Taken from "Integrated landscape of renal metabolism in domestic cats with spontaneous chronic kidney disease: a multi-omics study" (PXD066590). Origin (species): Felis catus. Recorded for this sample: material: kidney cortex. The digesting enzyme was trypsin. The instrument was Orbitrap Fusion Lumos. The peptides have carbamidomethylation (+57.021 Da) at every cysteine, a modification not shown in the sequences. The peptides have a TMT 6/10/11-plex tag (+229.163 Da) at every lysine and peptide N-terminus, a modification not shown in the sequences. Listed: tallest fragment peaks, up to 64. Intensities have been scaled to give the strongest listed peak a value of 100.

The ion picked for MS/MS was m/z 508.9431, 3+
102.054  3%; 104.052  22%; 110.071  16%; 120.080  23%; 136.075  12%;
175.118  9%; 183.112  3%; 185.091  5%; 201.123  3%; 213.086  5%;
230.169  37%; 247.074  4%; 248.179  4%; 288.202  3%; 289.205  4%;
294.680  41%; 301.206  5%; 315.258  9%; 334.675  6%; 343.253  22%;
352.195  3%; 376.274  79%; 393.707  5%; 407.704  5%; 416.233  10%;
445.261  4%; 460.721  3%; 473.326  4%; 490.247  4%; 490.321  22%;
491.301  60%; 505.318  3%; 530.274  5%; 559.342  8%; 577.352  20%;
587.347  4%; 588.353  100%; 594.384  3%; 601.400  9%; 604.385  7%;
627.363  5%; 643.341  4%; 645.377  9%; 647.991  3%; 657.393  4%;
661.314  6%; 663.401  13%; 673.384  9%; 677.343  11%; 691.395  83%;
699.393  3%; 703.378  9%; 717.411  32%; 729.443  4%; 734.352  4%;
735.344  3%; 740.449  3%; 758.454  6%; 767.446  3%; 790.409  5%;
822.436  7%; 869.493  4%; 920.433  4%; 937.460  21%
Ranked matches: {"IFSNMDPDK": "99%"}
Modified residues: only the fixed ones
Formula: C62[13C]8H111N13[15N]2O20S
Theoretical neutral mass: 1523.8060 Da
Precursor mass error: +1.0 ppm
Matched intensity: 71%
Bond coverage: 8 of 8
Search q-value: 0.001
Source protein: Endoribonuclease LACTB2 (LACTB2, A0ABI7W6Y1)
Taxon: Felis catus
Precursor neutral mass: 1523.807 Da
Ions assigned: 104.052 is Imm-M; 120.080 is Imm-F; 185.091 is internal-DP-CO; 213.086 is internal-DP; 230.169 is cleaved tag; 247.074 is internal-MD; 294.680 is y3++; 315.258 is a1+; 343.253 is b1+; 352.195 is y4++; 376.274 is y1+; 490.321 is b2+; 491.301 is y2+; 559.342 is b3-H2O+; 577.352 is b3+; 588.353 is y3+; 663.401 is a4+; 673.384 is b4-H2O+; 691.395 is b4+; 703.378 is y4+; 822.436 is b5+; 920.433 is b6-NH3+; 937.460 is b6+
Likely co-fragmented peptide: NTVTIYLDK/3 at m/z 508.97, with 445.261 is b2+; 604.385 is y3+; 645.377 is b4+; 758.454 is b5+; 767.446 is y4+